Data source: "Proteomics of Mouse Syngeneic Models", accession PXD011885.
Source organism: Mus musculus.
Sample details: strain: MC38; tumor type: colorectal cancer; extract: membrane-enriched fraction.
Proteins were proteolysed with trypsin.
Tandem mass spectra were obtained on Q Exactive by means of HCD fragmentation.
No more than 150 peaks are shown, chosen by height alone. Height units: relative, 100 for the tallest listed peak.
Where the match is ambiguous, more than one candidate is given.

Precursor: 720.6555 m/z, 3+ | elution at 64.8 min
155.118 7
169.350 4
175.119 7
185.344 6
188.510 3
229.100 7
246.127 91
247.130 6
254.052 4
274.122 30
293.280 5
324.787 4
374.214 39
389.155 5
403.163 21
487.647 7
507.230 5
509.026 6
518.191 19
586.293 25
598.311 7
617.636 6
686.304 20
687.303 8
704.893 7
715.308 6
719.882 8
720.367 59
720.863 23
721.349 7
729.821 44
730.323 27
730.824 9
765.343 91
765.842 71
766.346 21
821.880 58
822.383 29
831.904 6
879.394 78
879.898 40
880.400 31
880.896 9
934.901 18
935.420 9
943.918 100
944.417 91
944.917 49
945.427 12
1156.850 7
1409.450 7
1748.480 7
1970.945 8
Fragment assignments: 175.12 = y1 +R, 374.21 = y3 +AQ, 586.29 = y5 +PD, 686.30 = y12^2+, 729.82 = y13^2+ +S, 765.34 = y14^2+ +A, 821.88 = y15^2+ +L, 879.39 = y16^2+ +D, 943.92 = y17^2+ +E, 274.12 = b2 +C[Carbamidomethyl]L, 403.16 = b3 +E, 518.19 = b4 +D, 246.13 = a2, 247.13 = a2 13C, 730.32 = y13^2+ 13C, 730.82 = y13^2+ 13C2, 765.84 = y14^2+ 13C, 766.35 = y14^2+ 13C2, 822.38 = y15^2+ 13C, 879.90 = y16^2+ 13C, 880.40 = y16^2+ 13C2, 880.90 = y16^2+ 13C3, 944.42 = y17^2+ 13C, 944.92 = y17^2+ 13C2
Candidate: C[Carbamidomethyl]LEDLASGRPEC[Carbamidomethyl]GEPDAQR, probability 0.99
Explained intensity: 79%
Cleavages seen: 9 of 18
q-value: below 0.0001
From protein: Nuclear pore complex protein Nup85 (Nup85, Q8R480)
Residues: 603-621
Protein's organism: Mus musculus
Observed mass: 2158.945 Da
Order taken from the database: C1-L2, G8-E14, P15-D16, A17-Q18